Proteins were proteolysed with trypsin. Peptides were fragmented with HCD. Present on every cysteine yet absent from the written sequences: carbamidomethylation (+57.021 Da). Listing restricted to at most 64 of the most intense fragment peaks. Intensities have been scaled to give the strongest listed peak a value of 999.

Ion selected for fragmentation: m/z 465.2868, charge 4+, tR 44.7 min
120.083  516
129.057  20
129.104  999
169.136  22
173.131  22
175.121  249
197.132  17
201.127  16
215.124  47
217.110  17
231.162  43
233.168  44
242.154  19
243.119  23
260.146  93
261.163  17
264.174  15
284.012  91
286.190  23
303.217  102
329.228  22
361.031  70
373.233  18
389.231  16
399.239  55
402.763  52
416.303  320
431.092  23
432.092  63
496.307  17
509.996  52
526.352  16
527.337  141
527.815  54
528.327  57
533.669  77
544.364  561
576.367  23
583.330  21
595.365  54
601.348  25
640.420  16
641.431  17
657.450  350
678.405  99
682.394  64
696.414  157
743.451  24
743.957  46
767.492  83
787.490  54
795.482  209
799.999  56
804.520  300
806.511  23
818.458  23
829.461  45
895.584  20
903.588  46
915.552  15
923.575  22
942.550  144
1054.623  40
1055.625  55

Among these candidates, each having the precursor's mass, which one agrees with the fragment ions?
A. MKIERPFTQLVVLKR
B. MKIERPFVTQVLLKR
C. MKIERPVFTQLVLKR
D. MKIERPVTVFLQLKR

Option D. b and y ion matches: 9 for A, 9 for B, 9 for C and 18 for D.

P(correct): 99%
Assigned peaks:
- y1, 175.121
- y2, 303.217
- y3, 416.303
- y4, 544.364
- y5, 657.450
- y5++, 329.228
- y6, 804.520
- y6++, 402.763
- y7, 903.588
- y12++, 743.451
- y13++, 799.999
- y13+++, 533.669
- y14+++, 576.367
- b2, 260.146
- b3, 373.233
- b9, 1054.623
- b9++, 527.815
- b10++, 601.348
- y2-NH3, 286.190
- y4-H2O, 526.352
- y4-NH3, 527.337
- y4-NH3++, 264.174
- y5-NH3, 640.420
- y6-NH3, 787.490
- b2-NH3, 243.119
- int(PV-CO), 169.136
- int(VT-CO), 173.131
- int(PV), 197.132
- int(VT), 201.127
- int(FL-CO), 233.168
- int(LQ), 242.154
- int(FL), 261.163
- int(IER), 399.239
- F immonium, 120.083